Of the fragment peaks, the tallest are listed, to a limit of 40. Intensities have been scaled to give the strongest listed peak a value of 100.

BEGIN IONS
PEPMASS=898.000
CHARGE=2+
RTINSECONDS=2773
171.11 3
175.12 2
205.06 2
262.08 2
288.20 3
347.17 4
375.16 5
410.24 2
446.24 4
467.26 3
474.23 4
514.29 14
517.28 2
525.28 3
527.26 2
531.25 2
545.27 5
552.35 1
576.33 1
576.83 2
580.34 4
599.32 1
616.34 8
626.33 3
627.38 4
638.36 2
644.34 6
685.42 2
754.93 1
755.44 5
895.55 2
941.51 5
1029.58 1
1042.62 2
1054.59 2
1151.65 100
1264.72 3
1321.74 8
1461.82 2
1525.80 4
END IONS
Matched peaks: 171.11 b2 | 175.12 y1 | 205.06 internal GM[Oxidation] | 262.08 internal GM[Oxidation]G | 288.20 y2 | 375.16 internal AVGM[Oxidation] | 410.24 b5-CH4SO | 446.24 a5 | 467.26 b6-CH4SO | 474.23 b5 | 514.29 y4 | 525.28 internal PLWQ | 531.25 b6 | 576.33 y9 2+ | 580.34 b7-CH4SO | 616.34 a7 | 626.33 b7-H2O | 627.38 y5 | 638.36 internal PLWQI | 644.34 b7 | 755.44 y6 | 941.51 y7 | 1054.59 y8 | 1151.65 y9 | 1264.72 y10 | 1321.74 y11 | 1461.82 y13-CH4SO | 1525.80 y13
Proposed sequence: VAVGM[Oxidation]GIPLWQIPEIR, 0.50 / VAVGM[Oxidation]GIPLWQIPELR, 0.50
Measured neutral mass: 1793.985 Da

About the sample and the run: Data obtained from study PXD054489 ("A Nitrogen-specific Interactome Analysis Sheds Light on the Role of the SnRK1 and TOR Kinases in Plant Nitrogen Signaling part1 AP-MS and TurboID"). The sample under study is from Arabidopsis thaliana. Sample details: strain: PSB-D cell culture; material: cell suspension culture cells. Proteolysis was carried out with trypsin. Instrument = Q Exactive.